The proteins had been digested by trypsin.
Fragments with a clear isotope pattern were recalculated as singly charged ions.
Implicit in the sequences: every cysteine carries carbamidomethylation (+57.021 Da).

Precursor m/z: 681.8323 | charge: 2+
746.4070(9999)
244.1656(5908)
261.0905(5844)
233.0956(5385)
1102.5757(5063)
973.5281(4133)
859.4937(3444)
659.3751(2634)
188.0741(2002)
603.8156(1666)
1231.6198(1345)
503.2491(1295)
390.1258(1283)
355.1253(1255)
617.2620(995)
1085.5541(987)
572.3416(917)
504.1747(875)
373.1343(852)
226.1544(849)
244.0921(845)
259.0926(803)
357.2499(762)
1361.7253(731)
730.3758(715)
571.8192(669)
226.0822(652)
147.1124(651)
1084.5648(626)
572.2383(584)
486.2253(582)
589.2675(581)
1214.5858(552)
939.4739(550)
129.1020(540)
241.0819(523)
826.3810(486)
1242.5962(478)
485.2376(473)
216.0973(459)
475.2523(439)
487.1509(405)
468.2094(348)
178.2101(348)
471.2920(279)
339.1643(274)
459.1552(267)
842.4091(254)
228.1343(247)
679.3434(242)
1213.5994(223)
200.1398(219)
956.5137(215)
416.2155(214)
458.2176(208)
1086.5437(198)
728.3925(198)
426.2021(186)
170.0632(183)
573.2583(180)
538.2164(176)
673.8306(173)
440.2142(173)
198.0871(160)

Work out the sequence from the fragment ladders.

A neutral mass of 1361.650 Da follows from the precursor at m/z 681.8323 with charge 2+.

Take water plus a proton (19.018) as the start and read the y series from the C-terminus:
y1 147.1124: +128.0946 = K
y2 244.1656: +97.0532 = P
y3 357.2499: +113.0843 = L/I
y4 471.2920: +114.0421 = N
y5 572.3416: +101.0496 = T
y6 659.3751: +87.0335 = S
y7 746.4070: +87.0319 = S
y8 859.4937: +113.0867 = L/I
y9 973.5281: +114.0344 = N
y10 1102.5757: +129.0476 = E
y11 1231.6198: +129.0441 = E
Spacing between the final y ion and MH+: 131.04 = M

b series read N-terminus first; origin at a proton (1.007):
b2 261.0905: +260.0832 = a gap that fits E + M (order open)
b3 390.1258: +129.0353 = E
b4 504.1747: +114.0489 = N
b5 617.2620: +113.0873 = L/I

Matched peptide: MEENLSSTNLPK. Calculated mass: 1361.650 Da. The steps do not tell L from I, so the letters chosen there are not shown by the ladders.

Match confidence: high, 99%
Matched peaks:
147.1124 → y1
244.1656 → y2
357.2499 → y3
471.2920 → y4
572.3416 → y5
659.3751 → y6
746.4070 → y7
859.4937 → y8
973.5281 → y9
1102.5757 → y10
1231.6198 → y11
261.0905 → b2
390.1258 → b3
504.1747 → b4
617.2620 → b5
129.1020 → y1-H2O
226.1544 → y2-H2O
728.3925 → y7-H2O
956.5137 → y9-NH3
1084.5648 → y10-H2O
1085.5541 → y10-NH3
1213.5994 → y11-H2O
1214.5858 → y11-NH3
487.1509 → b4-NH3
233.0956 → a2
589.2675 → a5
198.0871 → int TN-H2O
200.1398 → int NL-CO
216.0973 → int TN
226.0822 → int EN-H2O
228.1343 → int NL
241.0819 → int EE-H2O
244.0921 → int EN
259.0926 → int EE
355.1253 → int EEN-H2O
373.1343 → int EEN
416.2155 → int STNL